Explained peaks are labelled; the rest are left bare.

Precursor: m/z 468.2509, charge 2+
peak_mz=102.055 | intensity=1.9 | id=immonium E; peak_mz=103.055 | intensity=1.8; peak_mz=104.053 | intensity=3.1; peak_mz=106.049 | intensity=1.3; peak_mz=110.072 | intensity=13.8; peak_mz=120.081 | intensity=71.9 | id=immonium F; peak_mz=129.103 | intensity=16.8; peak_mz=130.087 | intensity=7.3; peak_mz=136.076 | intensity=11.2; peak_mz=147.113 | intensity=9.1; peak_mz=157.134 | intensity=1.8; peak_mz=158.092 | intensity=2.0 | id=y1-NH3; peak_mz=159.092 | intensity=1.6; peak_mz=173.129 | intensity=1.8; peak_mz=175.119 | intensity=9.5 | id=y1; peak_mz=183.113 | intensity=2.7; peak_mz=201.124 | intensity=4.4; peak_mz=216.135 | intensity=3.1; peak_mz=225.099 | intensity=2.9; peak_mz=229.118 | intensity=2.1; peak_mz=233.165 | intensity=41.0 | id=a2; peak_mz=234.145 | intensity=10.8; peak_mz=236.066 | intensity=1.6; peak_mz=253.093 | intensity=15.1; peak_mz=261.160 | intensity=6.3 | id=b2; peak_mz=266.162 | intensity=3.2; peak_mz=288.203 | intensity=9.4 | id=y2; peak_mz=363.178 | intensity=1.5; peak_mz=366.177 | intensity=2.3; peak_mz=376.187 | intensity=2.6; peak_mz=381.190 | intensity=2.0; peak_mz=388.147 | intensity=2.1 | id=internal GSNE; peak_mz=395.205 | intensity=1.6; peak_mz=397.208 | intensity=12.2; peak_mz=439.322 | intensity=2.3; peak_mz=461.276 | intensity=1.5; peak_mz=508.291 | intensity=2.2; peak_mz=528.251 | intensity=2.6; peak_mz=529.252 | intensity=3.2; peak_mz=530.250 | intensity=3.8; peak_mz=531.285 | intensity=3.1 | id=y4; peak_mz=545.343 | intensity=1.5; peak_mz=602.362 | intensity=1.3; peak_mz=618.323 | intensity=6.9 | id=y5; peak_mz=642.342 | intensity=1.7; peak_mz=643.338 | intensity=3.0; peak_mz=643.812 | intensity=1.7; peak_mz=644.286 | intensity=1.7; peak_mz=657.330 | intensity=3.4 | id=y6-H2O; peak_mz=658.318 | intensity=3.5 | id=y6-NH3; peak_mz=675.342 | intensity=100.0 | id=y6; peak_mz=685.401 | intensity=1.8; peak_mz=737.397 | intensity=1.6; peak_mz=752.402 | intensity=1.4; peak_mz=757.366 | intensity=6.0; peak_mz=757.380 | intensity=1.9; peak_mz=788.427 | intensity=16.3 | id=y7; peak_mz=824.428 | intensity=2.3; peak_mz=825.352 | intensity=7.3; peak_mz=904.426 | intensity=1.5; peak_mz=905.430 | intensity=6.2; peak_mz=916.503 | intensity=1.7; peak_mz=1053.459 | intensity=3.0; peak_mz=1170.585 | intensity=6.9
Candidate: FLGSNELR
Estimated confidence: 99%
Mods: none
Formula: C41H66N12O13
Precursor error: +0.0 ppm
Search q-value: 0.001
Order taken from the database: N5-E6

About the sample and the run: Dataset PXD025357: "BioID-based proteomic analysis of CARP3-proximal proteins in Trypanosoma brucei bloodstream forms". The specimen is from Trypanosoma brucei. Experimental condition: material: cells; time: bloodstream form. Protein digestion was performed with trypsin. The mass spectrometer used for acquisition was Q Exactive. The peak lists were processed by MaxQuant, which moves fragments of known charge to their 1+ m/z.